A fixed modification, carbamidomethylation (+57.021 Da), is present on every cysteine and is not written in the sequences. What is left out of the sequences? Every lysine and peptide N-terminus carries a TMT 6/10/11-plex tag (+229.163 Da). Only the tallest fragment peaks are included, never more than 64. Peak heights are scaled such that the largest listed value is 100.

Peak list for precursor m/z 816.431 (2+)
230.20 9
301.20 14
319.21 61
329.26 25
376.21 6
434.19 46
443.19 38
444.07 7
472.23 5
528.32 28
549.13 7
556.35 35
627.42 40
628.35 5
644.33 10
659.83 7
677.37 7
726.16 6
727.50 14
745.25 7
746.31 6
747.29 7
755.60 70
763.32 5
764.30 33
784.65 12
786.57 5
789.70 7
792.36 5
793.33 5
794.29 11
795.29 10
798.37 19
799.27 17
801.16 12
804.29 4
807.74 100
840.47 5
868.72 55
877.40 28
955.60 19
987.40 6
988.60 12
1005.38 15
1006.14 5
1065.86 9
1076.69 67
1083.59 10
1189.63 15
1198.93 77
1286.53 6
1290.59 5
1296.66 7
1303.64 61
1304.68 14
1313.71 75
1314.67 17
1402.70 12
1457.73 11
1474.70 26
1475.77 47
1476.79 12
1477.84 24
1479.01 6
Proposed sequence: VNIAQLSQDDSGR [0.99]
Modified residues: only the fixed ones
Molecular formula: C64[13C]4H115N20[15N]O25
Calculated monoisotopic mass: 1630.8478 Da
Intensity explained: 70%
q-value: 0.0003
Taxon: Homo sapiens
Cleavage: one end was not made by the enzyme
Ion assignments: 319.21: y3, 434.19: y4, 549.13: y5, 677.37: y6, 764.30: y7, 877.40: y8, 1005.38: y9, 1076.69: y10, 1189.63: y11, 1303.64: y12, 329.26: b1, 443.19: b2, 556.35: b3, 627.42: b4, 755.60: b5, 868.72: b6, 955.60: b7, 1083.59: b8, 1313.71: b10, 1457.73: b12, 747.29: y7-17, 987.40: y9-18, 1286.53: y12-17, 1296.66: b10-17, 528.32: a3, 727.50: a5, 840.47: a6, 301.20: a1 or y3-18, 807.74: p-18(2+), 444.07: b2+i, 628.35: b4+i, 1304.68: y12+i, 1314.67: b10+i

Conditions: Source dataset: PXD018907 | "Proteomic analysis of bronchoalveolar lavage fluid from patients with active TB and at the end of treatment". Source organism: Homo sapiens. Experimental condition: material: bronchoalveolar lavage fluid supernatant; mixed groups: active TB pretreatment and end of treatment in one TMT set; extract: albumin and IgG depleted, C18 StageTip fractionated peptides; fraction: fraction 3. The peptides come from proteins digested with trypsin. Tandem mass spectra were obtained on Orbitrap Fusion Lumos by means of CID fragmentation. Low-resolution MS/MS; allow 0.5 m/z on fragment masses.